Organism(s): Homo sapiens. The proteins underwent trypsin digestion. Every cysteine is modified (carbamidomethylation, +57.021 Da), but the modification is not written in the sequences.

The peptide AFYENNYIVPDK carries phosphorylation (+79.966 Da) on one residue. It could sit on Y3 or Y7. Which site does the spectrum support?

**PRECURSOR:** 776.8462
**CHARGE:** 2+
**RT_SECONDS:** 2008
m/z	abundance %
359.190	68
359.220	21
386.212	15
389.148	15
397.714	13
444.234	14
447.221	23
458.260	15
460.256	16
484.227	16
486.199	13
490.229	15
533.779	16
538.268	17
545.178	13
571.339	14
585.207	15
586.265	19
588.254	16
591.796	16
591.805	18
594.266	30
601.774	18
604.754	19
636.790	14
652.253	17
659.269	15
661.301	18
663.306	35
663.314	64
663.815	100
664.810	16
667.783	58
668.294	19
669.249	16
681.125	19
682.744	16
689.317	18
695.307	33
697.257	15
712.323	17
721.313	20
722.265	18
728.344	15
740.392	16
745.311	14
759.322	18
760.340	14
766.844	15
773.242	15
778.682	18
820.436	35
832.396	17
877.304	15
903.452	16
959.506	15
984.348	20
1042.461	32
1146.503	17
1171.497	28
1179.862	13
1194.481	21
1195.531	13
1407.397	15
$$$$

The location is Y7: AFYENNY(+79.97)IVPDK. The signal assigned to y8 at 1042.461 and y9 at 1171.497 is compatible with Y7 and not with Y3.

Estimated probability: 0.99
Matched peaks:
y3 359.190
y4 458.260
y5 571.339
y8 1042.461
y9 1171.497
y10++ 667.783
b9 1194.481
y10-NH3++ 659.269
b6-NH3 722.265
internal NNY(+79.97)I 585.207